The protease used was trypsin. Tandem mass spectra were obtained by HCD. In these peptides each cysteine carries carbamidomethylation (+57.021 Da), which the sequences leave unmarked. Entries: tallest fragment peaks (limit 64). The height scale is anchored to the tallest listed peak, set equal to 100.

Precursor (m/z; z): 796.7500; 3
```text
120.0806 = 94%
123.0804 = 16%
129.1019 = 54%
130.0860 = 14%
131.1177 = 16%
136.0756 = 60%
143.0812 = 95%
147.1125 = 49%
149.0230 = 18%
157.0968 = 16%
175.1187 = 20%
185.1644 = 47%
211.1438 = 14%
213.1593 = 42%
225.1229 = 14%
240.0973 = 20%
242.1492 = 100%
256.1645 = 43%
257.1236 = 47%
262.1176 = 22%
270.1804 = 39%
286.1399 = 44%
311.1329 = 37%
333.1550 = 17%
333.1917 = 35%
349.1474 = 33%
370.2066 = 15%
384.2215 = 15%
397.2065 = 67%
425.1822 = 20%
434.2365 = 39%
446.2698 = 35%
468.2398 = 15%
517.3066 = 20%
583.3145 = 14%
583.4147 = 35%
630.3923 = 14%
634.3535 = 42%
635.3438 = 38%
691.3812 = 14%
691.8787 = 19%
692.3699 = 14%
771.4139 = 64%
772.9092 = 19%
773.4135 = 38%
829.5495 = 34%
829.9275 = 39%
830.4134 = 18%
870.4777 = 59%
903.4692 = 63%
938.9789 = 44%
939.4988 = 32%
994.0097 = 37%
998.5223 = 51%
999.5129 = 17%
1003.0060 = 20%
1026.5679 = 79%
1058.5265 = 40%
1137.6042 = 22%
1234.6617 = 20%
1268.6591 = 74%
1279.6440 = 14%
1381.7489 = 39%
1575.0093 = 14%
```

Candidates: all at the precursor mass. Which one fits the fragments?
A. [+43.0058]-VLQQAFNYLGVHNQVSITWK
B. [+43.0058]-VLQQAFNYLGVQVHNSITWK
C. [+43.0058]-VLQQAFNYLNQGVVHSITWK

C, that is, [+43.0058]-VLQQAFNYLNQGVVHSITWK.

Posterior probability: 99%
Labelled peaks: 120.08 (F immonium), 129.10 (y1-H2O), 130.09 (y1-NH3), 136.08 (Y immonium), 143.08 (b1), 147.11 (y1), 157.10 (int(GV)), 242.15 (int(LQ)), 256.16 (b2), 257.12 (int(QQ)), 262.12 (int(FN)), 333.16 (int(AFN)), 333.19 (y2), 370.21 (int(LQQ)), 384.22 (b3), 425.18 (int(FNY)), 434.24 (y3), 583.31 (b5), 634.35 (y5), 691.38 (y12(2+)), 691.88 (y12(2+)+i), 771.41 (y6), 772.91 (y13(2+)), 829.93 (y14(2+)), 870.48 (y7), 903.47 (y15(2+)), 938.98 (y16(2+)), 994.01 (y17-H2O(2+)), 1003.01 (y17(2+)), 1026.57 (y9), 1058.53 (y18-NH3(2+)), 1137.60 (y10-NH3), 1268.66 (y11), 1381.75 (y12)